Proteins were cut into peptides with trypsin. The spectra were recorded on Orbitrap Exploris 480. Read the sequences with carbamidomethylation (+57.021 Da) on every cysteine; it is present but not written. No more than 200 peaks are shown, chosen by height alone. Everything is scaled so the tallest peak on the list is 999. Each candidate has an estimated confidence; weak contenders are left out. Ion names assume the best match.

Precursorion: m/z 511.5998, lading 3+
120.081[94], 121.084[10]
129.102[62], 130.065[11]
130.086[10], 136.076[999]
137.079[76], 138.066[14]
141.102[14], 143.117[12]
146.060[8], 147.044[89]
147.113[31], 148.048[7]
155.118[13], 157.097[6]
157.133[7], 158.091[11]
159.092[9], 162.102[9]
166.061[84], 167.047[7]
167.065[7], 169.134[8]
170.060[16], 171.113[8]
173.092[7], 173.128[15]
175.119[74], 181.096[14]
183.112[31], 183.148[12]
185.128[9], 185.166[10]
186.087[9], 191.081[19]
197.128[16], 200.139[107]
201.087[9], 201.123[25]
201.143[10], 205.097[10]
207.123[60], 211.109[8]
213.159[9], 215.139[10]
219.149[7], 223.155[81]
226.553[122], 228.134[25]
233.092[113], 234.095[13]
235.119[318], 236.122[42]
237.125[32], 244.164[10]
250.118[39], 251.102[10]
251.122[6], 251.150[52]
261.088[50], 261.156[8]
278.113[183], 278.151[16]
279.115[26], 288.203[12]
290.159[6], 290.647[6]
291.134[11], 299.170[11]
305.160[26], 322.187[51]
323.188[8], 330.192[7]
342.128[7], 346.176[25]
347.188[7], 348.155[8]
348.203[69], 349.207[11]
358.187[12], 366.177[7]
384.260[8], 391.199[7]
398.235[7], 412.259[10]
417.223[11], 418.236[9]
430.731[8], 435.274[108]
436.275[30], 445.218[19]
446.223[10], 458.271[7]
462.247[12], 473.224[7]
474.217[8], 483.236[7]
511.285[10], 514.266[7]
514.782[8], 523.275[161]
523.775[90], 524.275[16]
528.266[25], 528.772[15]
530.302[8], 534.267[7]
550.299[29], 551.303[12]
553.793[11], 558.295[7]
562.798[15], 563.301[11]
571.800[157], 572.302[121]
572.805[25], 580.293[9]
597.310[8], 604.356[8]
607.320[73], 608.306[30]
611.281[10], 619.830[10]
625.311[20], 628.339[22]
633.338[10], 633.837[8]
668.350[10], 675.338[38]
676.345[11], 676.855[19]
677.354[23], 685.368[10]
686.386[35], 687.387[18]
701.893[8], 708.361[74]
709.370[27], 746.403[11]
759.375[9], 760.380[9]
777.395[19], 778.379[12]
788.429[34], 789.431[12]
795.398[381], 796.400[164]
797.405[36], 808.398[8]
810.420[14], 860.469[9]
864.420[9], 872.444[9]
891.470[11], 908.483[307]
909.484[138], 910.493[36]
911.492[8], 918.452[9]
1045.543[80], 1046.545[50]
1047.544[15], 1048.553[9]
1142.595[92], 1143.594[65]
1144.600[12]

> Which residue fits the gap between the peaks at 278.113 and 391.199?
A difference of 113.086 is observed; it matches leucine or isoleucine (L/I), residue mass 113.084.

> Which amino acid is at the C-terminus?
Arginine (R).

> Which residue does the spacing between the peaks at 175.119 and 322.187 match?
The spacing of 147.068 matches phenylalanine (F), whose residue mass is 147.068.

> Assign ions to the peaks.
y1 +R (175.119) | y2 +F (322.187) | y3 +I (435.274) | y4 +D (550.299) | y5 +G (607.320) | y6 +T (708.361) | y7 +S (795.398) | y8 +I (908.483) | y9 +H (1045.543) | y9^2 (523.275) | y10 +P (1142.595) | y10^2 (571.800) | y11^2 +I (628.339) | y12^2 +N (685.368) | b2 +YN (278.113) | b3 +I (391.199) | b5 +PH (625.311) | y1-NH3 (158.091) | y2-NH3 (305.160) | y6-NH3^2 (346.176) | y7-H2O (777.395) | y7-NH3 (778.379) | y9-H2O^2 (514.266) | y10-H2O^2 (562.798) | y11-NH3^2 (619.830) | y12-NH3^2 (676.855) | b2-NH3 (261.088) | b7-NH3 (808.398) | a2 (250.118) | a5 (597.310) | int(IS-CO) (173.128) | int(IS-H2O) (183.112) | int(NI-CO) (200.139) | int(IS) (201.123) | int(PH-CO) (207.123) | int(HI-CO) (223.155) | int(NI) (228.134) | int(PH) (235.119) | int(HI) (251.150) | int(IPH) (348.203) | int(NIPH) (462.247) | Imm-F (120.081) | Imm-Y (136.076) | Imm-F+i (121.084) | Imm-Y+i (137.079) | int(NI-CO)+i (201.143) | int(PH)+i (236.122) | a2+i (251.122) | b2+i (279.115) | y2+i (323.188) | int(IPH)+i (349.207) | y3+i (436.275) | y9^2+i (523.775) | y9^2+2i (524.275) | y4+i (551.303) | y10-H2O^2+i (563.301) | y10^2+i (572.302) | y10^2+2i (572.805) | y12-NH3^2+i (677.354) | y6+i (709.370) | y7+i (796.400) | y7+2i (797.405) | y8+i (909.484) | y8+2i (910.493) | y8+3i (911.492) | y9+i (1046.545) | y9+2i (1047.544) | y9+3i (1048.553) | y10+i (1143.594) | y10+2i (1144.600)

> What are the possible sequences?
* YNIPHISTGDIFR [0.99]

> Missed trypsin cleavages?
None.

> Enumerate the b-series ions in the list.
b2, b3 and b5.

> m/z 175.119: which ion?
m/z: 175.119 | Ion: y1 | Description: the last residue (R), charge 1+